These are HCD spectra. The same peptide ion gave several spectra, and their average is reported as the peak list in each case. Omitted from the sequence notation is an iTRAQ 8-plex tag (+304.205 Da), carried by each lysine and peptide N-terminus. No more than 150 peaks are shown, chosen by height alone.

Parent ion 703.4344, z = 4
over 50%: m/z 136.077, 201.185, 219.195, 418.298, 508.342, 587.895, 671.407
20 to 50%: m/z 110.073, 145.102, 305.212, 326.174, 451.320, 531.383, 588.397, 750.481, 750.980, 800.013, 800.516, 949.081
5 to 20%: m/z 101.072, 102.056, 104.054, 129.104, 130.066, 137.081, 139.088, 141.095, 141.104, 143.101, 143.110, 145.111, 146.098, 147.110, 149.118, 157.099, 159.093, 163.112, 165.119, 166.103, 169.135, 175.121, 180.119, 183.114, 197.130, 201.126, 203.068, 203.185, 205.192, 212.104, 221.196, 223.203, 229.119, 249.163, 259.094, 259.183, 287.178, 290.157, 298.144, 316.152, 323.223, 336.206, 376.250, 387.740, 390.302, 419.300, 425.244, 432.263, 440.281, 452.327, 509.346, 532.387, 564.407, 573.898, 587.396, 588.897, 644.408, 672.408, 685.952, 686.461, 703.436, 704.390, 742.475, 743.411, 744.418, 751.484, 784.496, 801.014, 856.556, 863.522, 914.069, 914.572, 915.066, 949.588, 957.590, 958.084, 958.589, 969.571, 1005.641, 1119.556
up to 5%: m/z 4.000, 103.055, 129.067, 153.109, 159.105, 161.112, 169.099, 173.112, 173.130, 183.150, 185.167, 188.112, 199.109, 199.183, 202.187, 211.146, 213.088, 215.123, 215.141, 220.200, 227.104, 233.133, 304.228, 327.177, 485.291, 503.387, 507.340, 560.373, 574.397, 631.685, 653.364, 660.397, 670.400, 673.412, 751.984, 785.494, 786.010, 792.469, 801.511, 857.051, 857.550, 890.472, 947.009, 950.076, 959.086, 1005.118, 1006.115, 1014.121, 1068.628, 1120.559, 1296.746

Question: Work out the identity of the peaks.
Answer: y1 (451.320), y2 (508.342), y3 (671.407), y3(2+) (336.206), y4 (784.496), b1 (418.298), b2 (531.383), b4 (742.475), b5(2+) (587.895), b7(2+) (685.952), b8(2+) (750.481), b9(2+) (800.013), b10(2+) (856.556), b11(2+) (914.069), b12(2+) (957.590), b13(2+) (1014.121), b12-NH3(2+) (949.081), b13-H2O(2+) (1005.118), a1 (390.302), a2 (503.387), p(4+) (703.436), internal PV-CO (169.135), internal SL-CO (173.130), internal SL-H2O (183.114), internal LP-CO (183.150), internal PV (197.130), internal SL (201.126), internal DS (203.068), internal LP (211.146), internal PN (212.104), internal VE (229.119), internal IDS-H2O (298.144), internal IDS (316.152), internal PVE (326.174), internal PVEV (425.244), internal PNK (644.408), internal PNKPVE (969.571), E immonium (102.056), Y immonium (136.077), whole tag (305.212), Y immonium M+1 (137.081), internal PVE M+1 (327.177), b1 M+1 (419.300), y1 M+1 (452.327), y2 M+1 (509.346), b2 M+1 (532.387), b5(2+) M+1 (588.397), b5(2+) M+2 (588.897), y3 M+1 (672.408), y3 M+2 (673.412), b7(2+) M+1 (686.461), b8(2+) M+1 (750.980), b8(2+) M+2 (751.484), b8(2+) M+3 (751.984), y4 M+1 (785.494), b9(2+) M+1 (800.516), b9(2+) M+2 (801.014), b9(2+) M+3 (801.511), b10(2+) M+1 (857.051), b10(2+) M+2 (857.550), b11(2+) M+1 (914.572), b11(2+) M+2 (915.066), b12-NH3(2+) M+1 (949.588), b12-NH3(2+) M+2 (950.076), b12(2+) M+1 (958.084), b12(2+) M+2 (958.589), b12(2+) M+3 (959.086)

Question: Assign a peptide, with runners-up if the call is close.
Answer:
* LLPNKPVEVIDSLLYGK, firm, 99%

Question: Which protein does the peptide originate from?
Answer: PTS system N,N'-diacetylchitobiose-specific EIIB component (chbB, P69795), residues 70 to 86.

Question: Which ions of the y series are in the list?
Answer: y1, y2, y3 and y4.